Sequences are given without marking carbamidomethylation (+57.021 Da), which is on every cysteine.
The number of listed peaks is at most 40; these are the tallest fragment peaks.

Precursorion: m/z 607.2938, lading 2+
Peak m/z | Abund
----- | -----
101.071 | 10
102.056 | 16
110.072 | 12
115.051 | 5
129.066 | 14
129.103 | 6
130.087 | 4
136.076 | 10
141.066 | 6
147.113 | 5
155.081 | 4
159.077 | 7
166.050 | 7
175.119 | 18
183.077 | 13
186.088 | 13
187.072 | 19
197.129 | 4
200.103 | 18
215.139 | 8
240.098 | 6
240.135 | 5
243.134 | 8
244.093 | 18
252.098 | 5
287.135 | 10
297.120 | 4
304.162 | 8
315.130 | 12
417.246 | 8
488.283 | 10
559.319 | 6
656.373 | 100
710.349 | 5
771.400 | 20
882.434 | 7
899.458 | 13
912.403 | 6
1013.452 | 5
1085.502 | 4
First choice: AGGEQDPAALER
Confidence: confident, 99%
Formula: C49H80N16O20 | Intensity explained: 74% | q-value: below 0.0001 | Protein: Pantothenate synthetase (panC, Q7WF42) | Protein positions: 212-223 | Taxon: Bordetella bronchiseptica | Stretches of unproven order: A1-G2
Matched peaks:
175.119 → y1
304.162 → y2
417.246 → y3
488.283 → y4
559.319 → y5
656.373 → y6
771.400 → y7
899.458 → y8
129.066 → b2
186.088 → b3
315.130 → b4
287.135 → y2-NH3
882.434 → y8-NH3
297.120 → b4-H2O
101.071 → a2
115.051 → GG internal
159.077 → GE-CO internal
187.072 → GE internal
215.139 → LE-CO internal
240.135 → PAA internal
243.134 → LE internal
244.093 → QD internal
102.056 → imm E

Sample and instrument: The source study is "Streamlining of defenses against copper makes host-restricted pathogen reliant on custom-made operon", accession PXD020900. The origin of the sample is Bordetella bronchiseptica. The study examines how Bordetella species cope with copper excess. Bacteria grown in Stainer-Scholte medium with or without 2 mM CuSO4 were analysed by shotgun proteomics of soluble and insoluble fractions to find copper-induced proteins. Sample details: material: cells; medium: Stainer-Scholte medium. The digesting enzyme was trypsin. Tandem mass spectra were obtained on Q Exactive.